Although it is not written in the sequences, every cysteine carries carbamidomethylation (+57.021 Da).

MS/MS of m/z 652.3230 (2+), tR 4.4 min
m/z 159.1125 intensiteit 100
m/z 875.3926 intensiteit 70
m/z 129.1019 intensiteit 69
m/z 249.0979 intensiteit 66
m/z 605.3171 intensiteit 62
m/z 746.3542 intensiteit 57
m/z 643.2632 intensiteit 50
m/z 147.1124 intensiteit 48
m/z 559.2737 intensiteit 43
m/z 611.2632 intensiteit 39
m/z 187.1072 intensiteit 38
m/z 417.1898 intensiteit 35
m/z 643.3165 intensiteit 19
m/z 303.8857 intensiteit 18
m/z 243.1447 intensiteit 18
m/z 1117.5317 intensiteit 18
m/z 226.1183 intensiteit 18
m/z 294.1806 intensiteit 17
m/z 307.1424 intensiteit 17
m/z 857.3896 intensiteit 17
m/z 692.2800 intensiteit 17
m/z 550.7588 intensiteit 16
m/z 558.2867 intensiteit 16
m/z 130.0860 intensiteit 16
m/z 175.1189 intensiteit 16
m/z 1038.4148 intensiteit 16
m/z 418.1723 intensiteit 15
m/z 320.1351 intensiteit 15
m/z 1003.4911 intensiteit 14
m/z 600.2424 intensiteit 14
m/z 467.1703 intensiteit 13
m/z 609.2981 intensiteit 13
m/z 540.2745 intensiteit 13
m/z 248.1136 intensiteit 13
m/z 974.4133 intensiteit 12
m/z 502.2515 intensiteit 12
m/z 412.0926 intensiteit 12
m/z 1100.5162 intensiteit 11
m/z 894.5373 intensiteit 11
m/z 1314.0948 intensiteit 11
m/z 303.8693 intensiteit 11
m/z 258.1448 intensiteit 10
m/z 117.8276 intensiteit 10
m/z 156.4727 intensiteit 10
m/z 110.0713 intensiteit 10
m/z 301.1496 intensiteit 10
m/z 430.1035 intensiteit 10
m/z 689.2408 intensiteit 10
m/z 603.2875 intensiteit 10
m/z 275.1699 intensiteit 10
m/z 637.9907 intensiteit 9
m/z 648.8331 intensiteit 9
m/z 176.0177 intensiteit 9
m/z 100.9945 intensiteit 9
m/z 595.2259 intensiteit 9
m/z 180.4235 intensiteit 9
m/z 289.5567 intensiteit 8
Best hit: SVNKEHNSNFK (99%)
PTMs: none | Molecular formula: C55H86N18O19 | Theoretical neutral mass: 1302.6317 Da | Error: -0.2 ppm | Bonds covered: 7 of 10 | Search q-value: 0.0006 | Protein match: Beta-sarcoglycan (SGCB, Q16585) | Protein positions: 31-41 | Organism: Homo sapiens | Measured neutral mass: 1302.631 Da
Labelled peaks:
  159.1125 a_2
  875.3926 y_7
  129.1019 y_1-H2O
  746.3542 y_6
  147.1124 y_1
  559.2737 y_9 2+
  187.1072 b_2
  643.3165 prec-H2O 2+
  243.1447 internal NK
  1117.5317 y_9
  294.1806 y_2
  857.3896 y_7-H2O
  550.7588 y_9-NH3 2+
  558.2867 b_5
  130.0860 y_1-NH3
  1003.4911 y_8
  609.2981 y_5
  540.2745 b_5-H2O
  502.2515 y_8 2+
  1100.5162 y_9-NH3
  258.1448 internal KE
  110.0713 H immonium
  301.1496 b_3

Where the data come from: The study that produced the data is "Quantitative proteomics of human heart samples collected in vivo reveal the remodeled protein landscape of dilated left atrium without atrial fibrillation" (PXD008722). The sample originates from Homo sapiens. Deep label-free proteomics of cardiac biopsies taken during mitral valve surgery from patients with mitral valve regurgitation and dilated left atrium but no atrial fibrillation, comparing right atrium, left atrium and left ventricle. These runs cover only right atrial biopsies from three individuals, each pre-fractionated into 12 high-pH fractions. Recorded for this sample: material: right atrium biopsy; clinical group: mitral valve regurgitation; fraction: 8. enzyme=trypsin. The fragmentation method was HCD, and the measurements were made on Q Exactive.